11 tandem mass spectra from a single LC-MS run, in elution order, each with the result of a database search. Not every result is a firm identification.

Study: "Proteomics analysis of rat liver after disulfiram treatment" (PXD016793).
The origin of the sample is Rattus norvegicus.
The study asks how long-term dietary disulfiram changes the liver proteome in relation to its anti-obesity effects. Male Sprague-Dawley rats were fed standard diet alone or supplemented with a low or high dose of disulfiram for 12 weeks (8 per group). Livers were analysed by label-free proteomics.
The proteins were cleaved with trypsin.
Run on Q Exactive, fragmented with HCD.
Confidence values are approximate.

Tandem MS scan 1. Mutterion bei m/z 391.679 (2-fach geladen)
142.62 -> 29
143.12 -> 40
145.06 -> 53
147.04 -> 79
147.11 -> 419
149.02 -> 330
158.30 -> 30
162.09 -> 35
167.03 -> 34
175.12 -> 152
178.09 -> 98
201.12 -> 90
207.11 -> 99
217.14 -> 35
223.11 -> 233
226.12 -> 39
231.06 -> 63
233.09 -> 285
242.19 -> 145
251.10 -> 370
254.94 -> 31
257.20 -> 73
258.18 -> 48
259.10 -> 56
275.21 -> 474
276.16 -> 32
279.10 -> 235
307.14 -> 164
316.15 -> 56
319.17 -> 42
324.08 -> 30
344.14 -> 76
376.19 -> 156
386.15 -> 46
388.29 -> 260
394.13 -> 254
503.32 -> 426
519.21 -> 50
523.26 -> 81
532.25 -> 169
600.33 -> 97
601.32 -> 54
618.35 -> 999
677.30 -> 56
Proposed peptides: none found
Measured neutral mass: 781.343 Da

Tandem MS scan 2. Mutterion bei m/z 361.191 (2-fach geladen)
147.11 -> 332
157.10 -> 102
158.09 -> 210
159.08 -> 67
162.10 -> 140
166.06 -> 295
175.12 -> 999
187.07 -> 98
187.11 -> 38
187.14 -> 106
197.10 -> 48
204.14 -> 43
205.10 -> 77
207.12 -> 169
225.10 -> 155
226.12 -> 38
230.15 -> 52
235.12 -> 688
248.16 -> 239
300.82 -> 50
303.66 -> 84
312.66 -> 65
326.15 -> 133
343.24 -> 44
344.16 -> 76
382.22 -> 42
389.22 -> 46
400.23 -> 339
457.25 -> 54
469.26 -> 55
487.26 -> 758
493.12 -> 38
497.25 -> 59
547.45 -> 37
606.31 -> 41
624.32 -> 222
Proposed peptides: no confident match
Measured neutral mass: 720.367 Da

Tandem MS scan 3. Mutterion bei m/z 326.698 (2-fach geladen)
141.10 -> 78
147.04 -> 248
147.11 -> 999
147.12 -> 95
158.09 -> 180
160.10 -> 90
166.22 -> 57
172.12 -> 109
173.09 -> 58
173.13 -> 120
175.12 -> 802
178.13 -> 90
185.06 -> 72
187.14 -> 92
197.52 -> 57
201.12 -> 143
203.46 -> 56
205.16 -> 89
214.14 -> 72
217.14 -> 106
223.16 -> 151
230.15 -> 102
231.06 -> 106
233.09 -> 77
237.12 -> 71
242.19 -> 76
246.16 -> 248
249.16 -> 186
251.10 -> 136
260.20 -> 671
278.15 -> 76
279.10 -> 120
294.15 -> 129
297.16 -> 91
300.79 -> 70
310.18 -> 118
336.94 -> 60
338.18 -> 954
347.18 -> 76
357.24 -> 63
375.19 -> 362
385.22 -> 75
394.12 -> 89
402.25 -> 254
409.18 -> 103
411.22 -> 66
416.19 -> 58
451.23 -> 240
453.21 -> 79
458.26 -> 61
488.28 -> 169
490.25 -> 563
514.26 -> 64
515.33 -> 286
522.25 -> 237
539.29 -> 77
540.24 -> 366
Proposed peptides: none found
Measured neutral mass: 651.381 Da

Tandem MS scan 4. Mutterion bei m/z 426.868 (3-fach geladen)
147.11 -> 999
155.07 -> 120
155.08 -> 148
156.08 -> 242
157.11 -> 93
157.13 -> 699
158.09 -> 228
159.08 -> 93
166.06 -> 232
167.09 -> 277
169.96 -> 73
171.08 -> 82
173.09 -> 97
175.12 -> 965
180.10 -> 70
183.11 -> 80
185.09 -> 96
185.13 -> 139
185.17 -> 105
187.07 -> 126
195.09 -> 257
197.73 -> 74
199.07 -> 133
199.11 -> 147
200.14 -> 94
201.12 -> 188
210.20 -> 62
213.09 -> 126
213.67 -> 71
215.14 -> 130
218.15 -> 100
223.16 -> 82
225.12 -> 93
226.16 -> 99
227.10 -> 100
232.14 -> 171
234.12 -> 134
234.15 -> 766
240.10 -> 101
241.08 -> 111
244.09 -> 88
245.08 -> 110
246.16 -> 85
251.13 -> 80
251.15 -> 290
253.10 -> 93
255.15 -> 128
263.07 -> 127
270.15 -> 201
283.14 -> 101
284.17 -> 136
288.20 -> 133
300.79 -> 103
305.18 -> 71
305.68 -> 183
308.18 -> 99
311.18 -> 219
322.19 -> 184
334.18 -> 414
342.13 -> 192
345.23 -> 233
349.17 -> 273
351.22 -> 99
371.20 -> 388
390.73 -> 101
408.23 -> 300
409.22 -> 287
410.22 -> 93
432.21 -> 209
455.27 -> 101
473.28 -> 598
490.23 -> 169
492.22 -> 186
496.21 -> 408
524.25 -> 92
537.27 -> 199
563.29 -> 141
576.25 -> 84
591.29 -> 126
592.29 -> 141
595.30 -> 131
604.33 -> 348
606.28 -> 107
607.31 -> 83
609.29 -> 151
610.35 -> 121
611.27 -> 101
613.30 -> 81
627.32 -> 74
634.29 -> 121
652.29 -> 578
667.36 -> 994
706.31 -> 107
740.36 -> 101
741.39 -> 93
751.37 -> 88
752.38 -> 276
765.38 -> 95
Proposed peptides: no reliable match
Measured neutral mass: 1277.582 Da

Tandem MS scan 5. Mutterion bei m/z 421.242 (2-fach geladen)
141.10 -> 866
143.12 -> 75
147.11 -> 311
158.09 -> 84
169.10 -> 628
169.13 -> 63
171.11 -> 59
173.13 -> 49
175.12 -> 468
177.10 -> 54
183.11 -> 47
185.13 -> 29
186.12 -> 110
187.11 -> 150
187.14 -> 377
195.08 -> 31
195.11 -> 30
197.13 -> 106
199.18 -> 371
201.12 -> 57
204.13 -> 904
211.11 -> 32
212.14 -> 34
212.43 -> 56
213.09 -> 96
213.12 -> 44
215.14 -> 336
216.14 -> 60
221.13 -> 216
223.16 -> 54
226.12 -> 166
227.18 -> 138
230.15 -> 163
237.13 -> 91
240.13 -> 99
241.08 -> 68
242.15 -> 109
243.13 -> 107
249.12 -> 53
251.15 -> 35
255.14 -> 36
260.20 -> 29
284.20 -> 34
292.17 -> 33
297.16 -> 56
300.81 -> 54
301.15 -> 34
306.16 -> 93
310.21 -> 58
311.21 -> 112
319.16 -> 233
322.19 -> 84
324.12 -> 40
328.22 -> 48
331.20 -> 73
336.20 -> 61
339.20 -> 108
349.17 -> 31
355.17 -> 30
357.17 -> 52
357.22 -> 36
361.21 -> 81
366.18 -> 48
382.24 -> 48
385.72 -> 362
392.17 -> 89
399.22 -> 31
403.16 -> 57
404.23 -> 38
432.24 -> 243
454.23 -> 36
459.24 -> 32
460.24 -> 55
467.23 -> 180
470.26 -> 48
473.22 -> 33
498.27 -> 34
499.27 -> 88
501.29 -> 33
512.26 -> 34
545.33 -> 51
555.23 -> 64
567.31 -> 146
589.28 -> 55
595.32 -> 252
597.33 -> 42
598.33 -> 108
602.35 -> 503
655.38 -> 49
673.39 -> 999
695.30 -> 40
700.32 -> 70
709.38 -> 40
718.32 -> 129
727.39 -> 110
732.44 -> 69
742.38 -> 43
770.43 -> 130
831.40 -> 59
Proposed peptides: {"LLGDAPQK": "uncertain", "PALAGLDGK": "outside chance"}
More than one sequence is compatible with the scan.
Measured neutral mass: 840.469 Da
Fragment assignments, taking the likeliest candidate: 147.11 = y1, 227.18 = b2, 284.20 = b3, 399.22 = b4, 470.26 = b5, 567.31 = b6, 199.18 = a2

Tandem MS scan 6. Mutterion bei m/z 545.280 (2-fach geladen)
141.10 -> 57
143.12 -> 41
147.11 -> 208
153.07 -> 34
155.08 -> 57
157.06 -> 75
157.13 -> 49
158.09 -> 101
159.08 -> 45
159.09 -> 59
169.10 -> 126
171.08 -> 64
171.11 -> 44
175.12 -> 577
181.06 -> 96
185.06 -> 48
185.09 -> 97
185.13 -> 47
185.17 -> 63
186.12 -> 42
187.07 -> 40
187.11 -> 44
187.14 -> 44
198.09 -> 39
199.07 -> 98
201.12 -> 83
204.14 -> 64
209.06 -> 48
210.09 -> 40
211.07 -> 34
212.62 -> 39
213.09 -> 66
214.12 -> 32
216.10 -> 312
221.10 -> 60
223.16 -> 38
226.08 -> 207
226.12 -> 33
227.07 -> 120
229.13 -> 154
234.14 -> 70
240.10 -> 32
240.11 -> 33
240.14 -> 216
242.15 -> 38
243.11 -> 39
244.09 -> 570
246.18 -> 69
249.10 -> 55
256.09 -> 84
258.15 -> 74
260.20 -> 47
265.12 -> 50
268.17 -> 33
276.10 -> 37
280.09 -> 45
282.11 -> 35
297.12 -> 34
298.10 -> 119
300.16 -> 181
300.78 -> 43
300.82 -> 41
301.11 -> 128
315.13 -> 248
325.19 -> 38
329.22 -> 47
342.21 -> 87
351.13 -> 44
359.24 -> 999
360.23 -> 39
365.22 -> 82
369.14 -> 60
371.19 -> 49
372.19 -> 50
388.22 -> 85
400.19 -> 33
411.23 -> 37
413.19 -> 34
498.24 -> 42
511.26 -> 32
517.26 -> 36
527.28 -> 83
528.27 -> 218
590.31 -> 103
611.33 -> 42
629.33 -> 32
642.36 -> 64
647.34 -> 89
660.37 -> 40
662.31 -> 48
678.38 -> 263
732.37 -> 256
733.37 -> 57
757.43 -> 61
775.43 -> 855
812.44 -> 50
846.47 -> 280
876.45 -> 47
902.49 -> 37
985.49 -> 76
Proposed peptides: {"ENAAKSTSPGK": "uncertain"}
Measured neutral mass: 1088.545 Da
Fragment assignments: 147.11 = y1, 204.14 = y2, 388.22 = y4, 775.43 = y8, 846.47 = y9, 244.09 = b2, 315.13 = b3, 186.12 = y2-H2O, 187.11 = y2-NH3, 371.19 = y4-NH3, 757.43 = y8-H2O, 226.08 = b2-H2O, 227.07 = b2-NH3, 297.12 = b3-H2O, 298.10 = b3-NH3, 369.14 = b4-NH3, 216.10 = a2

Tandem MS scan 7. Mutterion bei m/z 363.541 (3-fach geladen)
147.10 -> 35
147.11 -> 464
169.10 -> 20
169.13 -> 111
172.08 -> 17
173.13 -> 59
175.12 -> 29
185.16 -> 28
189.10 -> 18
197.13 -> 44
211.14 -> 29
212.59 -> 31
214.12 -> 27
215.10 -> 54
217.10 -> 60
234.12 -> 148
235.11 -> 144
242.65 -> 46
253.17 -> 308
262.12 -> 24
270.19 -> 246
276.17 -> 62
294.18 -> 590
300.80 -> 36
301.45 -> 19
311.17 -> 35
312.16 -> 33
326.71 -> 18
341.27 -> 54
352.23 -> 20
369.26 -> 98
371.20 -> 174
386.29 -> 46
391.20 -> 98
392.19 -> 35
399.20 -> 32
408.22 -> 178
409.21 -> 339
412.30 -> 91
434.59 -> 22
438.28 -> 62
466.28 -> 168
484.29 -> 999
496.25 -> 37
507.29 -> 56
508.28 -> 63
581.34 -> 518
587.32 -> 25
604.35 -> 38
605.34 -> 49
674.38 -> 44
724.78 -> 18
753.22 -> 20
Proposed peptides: no confident match
Measured neutral mass: 1087.601 Da
Several fragments fit a peptide of similar m/z: LRVDPVNFK (3+), giving 147.11 = y1, 270.19 = b2, 294.18 = y2, 369.26 = b3, 408.22 = y3, 484.29 = b4, 507.29 = y4, 581.34 = b5, 604.35 = y5

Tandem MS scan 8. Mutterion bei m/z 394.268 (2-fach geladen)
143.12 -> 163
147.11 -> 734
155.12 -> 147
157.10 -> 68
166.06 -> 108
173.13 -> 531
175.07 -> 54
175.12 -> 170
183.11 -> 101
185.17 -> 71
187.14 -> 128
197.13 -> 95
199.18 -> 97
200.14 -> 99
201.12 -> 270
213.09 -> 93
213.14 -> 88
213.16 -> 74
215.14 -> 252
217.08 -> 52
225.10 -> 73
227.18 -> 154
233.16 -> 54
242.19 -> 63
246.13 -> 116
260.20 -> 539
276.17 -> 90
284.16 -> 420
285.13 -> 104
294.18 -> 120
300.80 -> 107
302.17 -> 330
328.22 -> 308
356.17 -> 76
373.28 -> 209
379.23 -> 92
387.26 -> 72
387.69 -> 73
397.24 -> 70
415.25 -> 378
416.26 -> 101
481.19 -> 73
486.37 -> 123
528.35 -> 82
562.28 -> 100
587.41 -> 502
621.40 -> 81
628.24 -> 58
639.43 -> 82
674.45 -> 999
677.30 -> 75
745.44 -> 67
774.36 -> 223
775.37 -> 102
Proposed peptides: {"LSTLLIK": "probable"}
Intensity explained: 67%
Measured neutral mass: 786.521 Da
Order not shown by the fragments: none
Fragment assignments: 147.11 = y1, 260.20 = y2, 373.28 = y3, 486.37 = y4, 587.41 = y5, 674.45 = y6, 201.12 = b2, 302.17 = b3, 415.25 = b4, 242.19 = y2-H2O, 183.11 = b2-H2O, 284.16 = b3-H2O, 397.24 = b4-H2O, 173.13 = a2, 387.26 = a4, 187.14 = int(TL-CO), 197.13 = int(TL-H2O), 199.18 = int(LL-CO), 215.14 = int(TL), 227.18 = int(LL), 328.22 = int(TLL)

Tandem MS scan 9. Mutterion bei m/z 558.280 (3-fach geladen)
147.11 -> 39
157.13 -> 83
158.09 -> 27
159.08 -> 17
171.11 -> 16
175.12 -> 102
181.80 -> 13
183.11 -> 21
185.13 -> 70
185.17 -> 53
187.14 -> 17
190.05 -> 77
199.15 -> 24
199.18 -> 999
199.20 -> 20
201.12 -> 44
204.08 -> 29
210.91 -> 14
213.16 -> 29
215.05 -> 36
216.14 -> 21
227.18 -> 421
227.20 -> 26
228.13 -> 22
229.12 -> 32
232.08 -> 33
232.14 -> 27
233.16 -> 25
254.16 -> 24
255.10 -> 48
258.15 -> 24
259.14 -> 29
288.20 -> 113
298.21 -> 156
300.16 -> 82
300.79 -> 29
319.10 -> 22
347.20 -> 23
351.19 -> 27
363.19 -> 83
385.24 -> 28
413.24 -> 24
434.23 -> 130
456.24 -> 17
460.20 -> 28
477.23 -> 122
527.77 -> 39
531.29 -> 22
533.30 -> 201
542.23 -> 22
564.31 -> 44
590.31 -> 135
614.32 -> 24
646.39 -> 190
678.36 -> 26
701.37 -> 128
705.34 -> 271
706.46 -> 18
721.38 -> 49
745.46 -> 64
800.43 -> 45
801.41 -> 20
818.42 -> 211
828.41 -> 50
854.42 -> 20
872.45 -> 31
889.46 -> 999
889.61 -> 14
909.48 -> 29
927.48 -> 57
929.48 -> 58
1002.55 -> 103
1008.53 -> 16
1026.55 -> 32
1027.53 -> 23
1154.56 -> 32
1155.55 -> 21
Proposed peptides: {"AC[Carbamidomethyl]PRPEGLNFQDLR": "favoured"}
Measured neutral mass: 1671.818 Da
Fragment assignments: 175.12 = y1, 288.20 = y2, 531.29 = y4, 678.36 = y5, 721.38 = y12++, 232.08 = b2, 158.09 = y1-NH3, 204.08 = a2

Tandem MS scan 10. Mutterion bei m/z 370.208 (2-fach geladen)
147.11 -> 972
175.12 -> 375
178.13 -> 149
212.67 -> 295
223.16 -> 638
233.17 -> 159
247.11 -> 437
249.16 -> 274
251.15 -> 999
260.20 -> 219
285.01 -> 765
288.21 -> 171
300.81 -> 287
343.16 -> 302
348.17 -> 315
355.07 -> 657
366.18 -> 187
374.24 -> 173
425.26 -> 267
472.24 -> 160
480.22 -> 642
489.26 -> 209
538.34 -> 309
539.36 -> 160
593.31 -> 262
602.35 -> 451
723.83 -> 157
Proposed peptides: no reliable match
Measured neutral mass: 738.401 Da

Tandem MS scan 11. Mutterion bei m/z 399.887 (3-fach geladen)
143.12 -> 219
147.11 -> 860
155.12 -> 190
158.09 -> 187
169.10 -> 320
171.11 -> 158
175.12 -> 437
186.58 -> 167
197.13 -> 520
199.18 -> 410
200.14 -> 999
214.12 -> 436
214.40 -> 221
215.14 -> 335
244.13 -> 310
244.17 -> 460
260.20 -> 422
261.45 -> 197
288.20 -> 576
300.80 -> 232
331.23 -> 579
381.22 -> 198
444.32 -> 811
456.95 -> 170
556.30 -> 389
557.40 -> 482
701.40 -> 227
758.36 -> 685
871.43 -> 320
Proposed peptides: {"VNILSDMHLR": "probable"}
Intensity explained: 26%
Measured neutral mass: 1196.639 Da
Order not shown by the fragments: V1-N2, S5-D6, M7-H8
Fragment assignments: 175.12 = y1, 288.20 = y2, 556.30 = y4, 758.36 = y6, 871.43 = y7, 214.12 = b2, 158.09 = y1-NH3